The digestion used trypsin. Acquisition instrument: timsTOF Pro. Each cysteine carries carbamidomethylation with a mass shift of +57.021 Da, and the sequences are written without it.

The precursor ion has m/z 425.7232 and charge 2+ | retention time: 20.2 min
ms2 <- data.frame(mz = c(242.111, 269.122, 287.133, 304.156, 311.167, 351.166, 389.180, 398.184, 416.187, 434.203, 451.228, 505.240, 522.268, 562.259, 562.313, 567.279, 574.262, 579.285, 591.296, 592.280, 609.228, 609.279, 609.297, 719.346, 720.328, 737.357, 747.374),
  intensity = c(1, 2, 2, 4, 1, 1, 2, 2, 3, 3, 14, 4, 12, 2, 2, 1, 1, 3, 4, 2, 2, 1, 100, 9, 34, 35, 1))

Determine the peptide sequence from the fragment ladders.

The 2+ precursor at m/z 425.7232 corresponds to a neutral mass of 849.432 Da.

y ladder (C-terminus first), start = water + proton (19.018):
y2 304.156: +285.138 = a gap, perhaps E + R, or V + W
y3 451.228: +147.072 = F
y4 522.268: +71.040 = A
y5 609.297: +87.029 = S
y6 737.357: +128.060 = Q
Mass difference, last y ion to MH+: 113.08 = L/I

Partial sequence: LQSAF[285.138]. Read L as L or I.

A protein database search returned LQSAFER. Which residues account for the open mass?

285.138 Da is ER, whose residues add up to 285.144.
Peptide mass: 849.434 Da (calculated).

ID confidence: 0.99
Labelled peaks:
y(2)-NH3 287.133
y(2) 304.156
b(3)-H2O 311.167
y(3)-NH3 434.203
y(3) 451.228
y(4)-NH3 505.240
y(4) 522.268
y(5)-H2O 591.296
y(5)-NH3 592.280
y(5) 609.297
y(6)-H2O 719.346
y(6)-NH3 720.328
y(6) 737.357